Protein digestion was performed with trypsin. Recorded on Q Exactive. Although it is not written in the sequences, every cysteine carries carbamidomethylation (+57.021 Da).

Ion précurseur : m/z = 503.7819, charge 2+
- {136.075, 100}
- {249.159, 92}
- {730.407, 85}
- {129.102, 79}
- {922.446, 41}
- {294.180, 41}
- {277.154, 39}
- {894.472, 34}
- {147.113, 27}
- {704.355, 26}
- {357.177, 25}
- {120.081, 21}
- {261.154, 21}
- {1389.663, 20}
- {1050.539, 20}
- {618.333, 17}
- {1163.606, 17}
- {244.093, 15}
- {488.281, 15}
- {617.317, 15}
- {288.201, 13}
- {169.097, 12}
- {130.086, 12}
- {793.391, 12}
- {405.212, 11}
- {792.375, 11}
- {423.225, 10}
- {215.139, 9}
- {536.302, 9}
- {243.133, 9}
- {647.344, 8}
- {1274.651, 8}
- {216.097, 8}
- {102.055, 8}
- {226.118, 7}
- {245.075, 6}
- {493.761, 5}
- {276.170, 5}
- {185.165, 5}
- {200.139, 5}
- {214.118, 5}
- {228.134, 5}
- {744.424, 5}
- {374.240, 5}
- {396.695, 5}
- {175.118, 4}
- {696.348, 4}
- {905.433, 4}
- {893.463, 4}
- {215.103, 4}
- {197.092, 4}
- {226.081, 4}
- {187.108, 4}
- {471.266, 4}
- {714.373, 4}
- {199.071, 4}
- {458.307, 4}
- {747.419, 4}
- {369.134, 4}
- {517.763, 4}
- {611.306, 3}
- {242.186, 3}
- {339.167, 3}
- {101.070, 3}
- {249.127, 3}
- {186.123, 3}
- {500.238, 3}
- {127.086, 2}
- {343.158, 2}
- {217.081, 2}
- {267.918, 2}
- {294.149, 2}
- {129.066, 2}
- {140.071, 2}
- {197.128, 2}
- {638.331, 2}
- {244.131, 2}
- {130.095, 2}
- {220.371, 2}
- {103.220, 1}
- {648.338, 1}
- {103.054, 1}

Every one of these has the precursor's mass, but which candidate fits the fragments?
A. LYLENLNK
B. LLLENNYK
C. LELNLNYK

Selected: A, LYLENLNK.

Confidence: confident, 99%
Matched peaks: [(147.113, "y1"), (261.154, "y2"), (374.240, "y3"), (488.281, "y4"), (617.317, "y5"), (730.407, "y6"), (893.463, "y7"), (277.154, "b2"), (129.102, "y1-H2O"), (130.086, "y1-NH3"), (244.131, "y2-NH3"), (249.159, "a2"), (339.167, "int. LEN-H2O"), (357.177, "int. LEN"), (102.055, "imm. E"), (136.075, "imm. Y")]
Another precursor seems to contribute: VNELKEEQLEFK (3+, m/z 502.60): b2 214.118, y2 294.180, b3 343.158, y3 423.225, y4 536.302, y7 922.446, y8 1050.539